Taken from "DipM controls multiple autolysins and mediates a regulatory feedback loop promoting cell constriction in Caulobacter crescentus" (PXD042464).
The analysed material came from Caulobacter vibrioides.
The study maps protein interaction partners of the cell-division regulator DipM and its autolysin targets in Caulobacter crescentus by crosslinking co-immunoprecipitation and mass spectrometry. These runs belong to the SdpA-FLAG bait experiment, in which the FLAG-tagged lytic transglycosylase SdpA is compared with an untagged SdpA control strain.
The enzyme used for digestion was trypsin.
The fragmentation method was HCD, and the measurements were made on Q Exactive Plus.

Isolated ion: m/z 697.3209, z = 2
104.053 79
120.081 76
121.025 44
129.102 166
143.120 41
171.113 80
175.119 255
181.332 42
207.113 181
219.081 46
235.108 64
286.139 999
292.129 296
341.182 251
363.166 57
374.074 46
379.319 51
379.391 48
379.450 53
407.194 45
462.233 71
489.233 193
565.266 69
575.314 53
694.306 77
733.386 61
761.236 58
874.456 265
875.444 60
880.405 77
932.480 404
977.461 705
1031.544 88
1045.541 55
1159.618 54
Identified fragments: y(5) 565.27, y(6) +E 694.31, y(8) +SV 880.41, y(9) +P 977.46, y(9)++ 489.23, b(2) +LG 171.11, b(3) +D 286.14, y(1)-H2O 129.10, a(2) 143.12, int SM 219.08, immonium M 104.05
Putative peptide: LGDMPSVESMAEK [99%]
PTMs: none | Calculated mass: 1392.6265 Da | Precursor error: +0.5 ppm | Intensity explained: 49% | Backbone bonds with an ion: 6 of 12 | Species: Caulobacter vibrioides | Observed mass: 1392.627 Da
Likely also present: SFGAVAQSALTADR (2+), giving y(1) 175.12, b(2) 235.11, b(3) 292.13, b(4) 363.17, b(5) 462.23, y(5) 575.31, y(7) 733.39, b(10) 932.48, y(10) 1031.54